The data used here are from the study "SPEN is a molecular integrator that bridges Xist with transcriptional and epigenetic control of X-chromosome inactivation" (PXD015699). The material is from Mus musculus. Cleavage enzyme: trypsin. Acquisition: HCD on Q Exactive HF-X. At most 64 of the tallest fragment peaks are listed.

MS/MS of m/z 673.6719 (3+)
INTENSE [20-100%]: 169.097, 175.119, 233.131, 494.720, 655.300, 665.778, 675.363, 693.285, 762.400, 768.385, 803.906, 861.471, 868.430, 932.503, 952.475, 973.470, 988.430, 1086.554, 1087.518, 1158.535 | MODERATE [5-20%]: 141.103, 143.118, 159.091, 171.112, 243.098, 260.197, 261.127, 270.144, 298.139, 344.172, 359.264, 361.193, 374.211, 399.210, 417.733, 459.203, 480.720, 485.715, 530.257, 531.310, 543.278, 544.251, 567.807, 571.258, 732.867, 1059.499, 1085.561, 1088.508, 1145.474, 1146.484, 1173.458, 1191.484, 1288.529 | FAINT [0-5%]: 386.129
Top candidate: ADREETTGGAVAVSGSGDVLK
Certainty: 0.90
Molecular formula: C82H139N25O34 | Calculated mass: 2017.9916 Da | Intensity explained: 41% | Backbone bonds with an ion: 9 of 20 | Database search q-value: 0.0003 | Protein match: Bromodomain adjacent to zinc finger domain protein 2A (Baz2a, Q91YE5) | Location: 515-535
Marked peaks:
260.197: y2
359.264: y3
531.310: y5
675.363: y7
762.400: y8
861.471: y9
932.503: y10
459.203: b9++
988.430: b10
494.720: b10++
544.251: b11++
1158.535: b12
485.715: b10-H2O++
571.258: b12-NH3++
143.118: int AV-CO
171.112: int AV